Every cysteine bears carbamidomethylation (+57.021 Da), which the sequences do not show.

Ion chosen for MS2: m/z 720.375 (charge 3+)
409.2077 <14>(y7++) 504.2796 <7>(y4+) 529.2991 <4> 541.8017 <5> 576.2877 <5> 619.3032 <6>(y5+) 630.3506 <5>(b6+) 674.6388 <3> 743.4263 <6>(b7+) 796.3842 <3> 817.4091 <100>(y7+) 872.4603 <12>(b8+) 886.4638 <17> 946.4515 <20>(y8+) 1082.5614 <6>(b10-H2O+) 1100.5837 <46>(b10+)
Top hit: TLTGKEIEIDIEPTDTIDR
Chance of being right: 0.90
Modifications: none; Elemental formula: C92H155N23O36; Monoisotopic mass: 2158.1005 Da; Explained intensity: 86%; Observed mass: 2158.103 Da; Order not shown by the fragments: T1-E6, I9-D10, P13-T14, T16-R19

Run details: The sample was taken from Arabidopsis thaliana. Sample details: material: rosette leaf, StrepTactin affinity eluate. Digestion: trypsin. Instrument of acquisition: Q Exactive.